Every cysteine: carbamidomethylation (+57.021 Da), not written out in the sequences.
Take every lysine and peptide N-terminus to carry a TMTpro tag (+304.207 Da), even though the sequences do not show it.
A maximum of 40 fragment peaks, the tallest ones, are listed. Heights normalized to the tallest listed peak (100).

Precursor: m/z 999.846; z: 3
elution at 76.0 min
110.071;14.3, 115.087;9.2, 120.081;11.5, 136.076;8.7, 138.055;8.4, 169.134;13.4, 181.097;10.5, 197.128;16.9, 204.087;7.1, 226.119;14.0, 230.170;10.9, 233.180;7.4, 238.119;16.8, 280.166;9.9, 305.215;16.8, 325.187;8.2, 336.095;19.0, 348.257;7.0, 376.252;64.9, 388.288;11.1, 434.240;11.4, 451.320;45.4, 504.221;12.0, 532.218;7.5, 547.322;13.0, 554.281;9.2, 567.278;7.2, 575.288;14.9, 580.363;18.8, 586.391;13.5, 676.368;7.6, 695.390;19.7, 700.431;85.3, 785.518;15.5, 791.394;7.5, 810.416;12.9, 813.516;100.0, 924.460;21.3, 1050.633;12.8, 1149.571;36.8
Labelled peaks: y1 = 451.320; y2 = 580.363; y3 = 695.390; y4 = 810.416; y5 = 924.460; y7 = 1149.571; y7^2 = 575.288; b1 = 376.252; b3 = 586.391; b4 = 700.431; b5 = 813.516; b8-H3PO4 = 1050.633; a1 = 348.257; a5 = 785.518; int PV-CO = 169.134; int PV = 197.128; int PQ = 226.119; int PLN = 325.187; int PGT[Phospho] = 336.095; int PGT[Phospho]PV = 532.218; int PVLED = 554.281; imm(F) = 120.081; tag ion = 305.215
Suggested sequence: APLNIPGT[Phospho]PVLEDFPQNDDEK
Posterior probability: 99%
Other candidates: nothing close
Modifications: phosphorylation on T8
Molecular formula: C118[13C]14H208N27[15N]4O45P
Calculated monoisotopic mass: 2996.5029 Da
Intensity explained: 77%
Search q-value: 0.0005
Source protein: Condensin complex subunit 2 (NCAPH, Q15003)
Location: 42-62
Neutral mass: 2996.516 Da
Order taken from the database: P2-L3, P6-F14, P15-Q16

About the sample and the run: Species: Homo sapiens. Conditions of this sample: strain: HEC-50B; material: cells; time: 12 days culture; extract: phosphopeptides (Fe-NTA enrichment); mixed conditions: wild type and MAPK14 knockout, 2D monolayer and 3D spheroid; fraction: 3. Cleavage enzyme: trypsin. Setup: Orbitrap Exploris 480, HCD.